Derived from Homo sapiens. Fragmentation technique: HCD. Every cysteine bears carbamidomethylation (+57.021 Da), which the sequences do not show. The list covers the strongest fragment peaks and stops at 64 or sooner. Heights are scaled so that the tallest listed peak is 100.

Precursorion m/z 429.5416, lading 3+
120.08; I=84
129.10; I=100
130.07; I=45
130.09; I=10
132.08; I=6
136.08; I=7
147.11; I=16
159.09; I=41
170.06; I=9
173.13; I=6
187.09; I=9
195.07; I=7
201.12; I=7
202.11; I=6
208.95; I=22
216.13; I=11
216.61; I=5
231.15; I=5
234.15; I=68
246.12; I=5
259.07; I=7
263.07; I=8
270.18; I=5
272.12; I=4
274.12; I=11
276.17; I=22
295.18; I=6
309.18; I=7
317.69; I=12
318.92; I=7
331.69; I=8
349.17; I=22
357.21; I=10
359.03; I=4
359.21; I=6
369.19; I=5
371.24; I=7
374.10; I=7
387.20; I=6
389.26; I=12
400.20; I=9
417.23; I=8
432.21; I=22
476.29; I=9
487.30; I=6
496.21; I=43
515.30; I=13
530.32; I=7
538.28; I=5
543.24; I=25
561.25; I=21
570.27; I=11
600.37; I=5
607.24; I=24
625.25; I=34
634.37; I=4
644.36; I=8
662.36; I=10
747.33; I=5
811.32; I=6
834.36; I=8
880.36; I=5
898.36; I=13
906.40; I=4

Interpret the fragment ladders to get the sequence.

Precursor m/z 429.5416 at 3+ works out to 1285.603 Da neutral mass.

y series, read from the C-terminus, starting from water plus a proton (19.018):
y1 147.11: +128.09 = K
y2 234.15: +87.04 = S
y3 349.17: +115.02 = D
y4 496.21: +147.04 = M(+15.99)
y5 625.25: +129.04 = E
y6 811.32: +186.07 = W
y7 898.36: +87.04 = S
The gap from the last y ion to the whole peptide (MH+) is 388.25, which corresponds to an open gap

Series: b; read from: N-terminus; start: a proton (1.007):
b2 276.17: +275.16 = a gap (could be F + K, in either order)
b3 389.26: +113.09 = L/I
b4 476.29: +87.03 = S
b5 662.36: +186.07 = W

So far the sequence reads (275.16 Da)LSWEM[+15.9949]DSK, with masses in place of the unread parts. Any L could be I.

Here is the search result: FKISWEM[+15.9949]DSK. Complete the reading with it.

275.16 Da is FK, whose residues add up to 275.163.
Calculated mass 1285.601 Da; observed 1285.603 Da.

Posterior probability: 99%
Identified fragments: y1-H2O 129.10 | immonium F 120.08 | y2 234.15 | y4 496.21 | immonium W 159.09 | y5 625.25 | y5-H2O 607.24 | y4-CH4SO 432.21 | b2 276.17 | y3 349.17 | y5-CH4SO 561.25 | y1 147.11 | KISW internal 515.30 | y7 898.36 | b3 389.26 | y2-H2O 216.13 | SW internal 274.12 | y9++ 570.27 | b5 662.36 | y1-NH3 130.09 | b4 476.29 | b5++ 331.69 | b5-H2O 644.36 | M[+15.9949]D internal 263.07 | IS internal 201.12 | b3-H2O 371.24 | IS-CO internal 173.13 | y6 811.32 | b6-H2O++ 387.20 | y9-CH4SO++ 538.28 | y6-CH4SO 747.33 | SW-CO internal 246.12 | a5 634.37